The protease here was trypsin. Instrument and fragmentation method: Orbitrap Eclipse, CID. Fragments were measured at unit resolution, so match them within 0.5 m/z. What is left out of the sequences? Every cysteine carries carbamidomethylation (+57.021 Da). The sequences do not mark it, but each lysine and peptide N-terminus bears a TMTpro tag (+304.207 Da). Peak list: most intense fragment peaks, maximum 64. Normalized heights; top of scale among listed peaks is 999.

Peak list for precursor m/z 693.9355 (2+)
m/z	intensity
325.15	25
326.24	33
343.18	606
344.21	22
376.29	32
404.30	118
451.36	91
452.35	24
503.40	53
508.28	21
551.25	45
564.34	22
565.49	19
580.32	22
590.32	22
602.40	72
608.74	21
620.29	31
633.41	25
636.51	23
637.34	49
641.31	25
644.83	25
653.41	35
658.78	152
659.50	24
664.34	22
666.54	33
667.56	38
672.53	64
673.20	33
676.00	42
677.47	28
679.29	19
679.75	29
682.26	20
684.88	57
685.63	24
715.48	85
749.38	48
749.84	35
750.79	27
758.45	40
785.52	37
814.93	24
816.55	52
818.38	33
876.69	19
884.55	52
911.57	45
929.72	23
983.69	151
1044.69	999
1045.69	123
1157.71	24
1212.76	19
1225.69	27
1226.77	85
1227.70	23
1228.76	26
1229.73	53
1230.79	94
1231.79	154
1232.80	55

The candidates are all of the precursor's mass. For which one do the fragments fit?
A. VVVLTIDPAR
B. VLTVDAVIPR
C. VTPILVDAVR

A - VVVLTIDPAR. Counting the matched b and y ions gives 13 for A, 3 for B and 7 for C.

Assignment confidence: 99%
Peak labels: 325.15 y3-H2O | 326.24 y3-NH3 | 343.18 y3 | 376.29 a1 | 404.30 b1 | 503.40 b2 | 602.40 b3 | 672.53 y6 | 715.48 b4 | 785.52 y7 | 816.55 b5 | 884.55 y8 | 911.57 b6-H2O | 929.72 b6 | 983.69 y9 | 1044.69 b7 | 1045.69 b7 iso1 | 1212.76 b9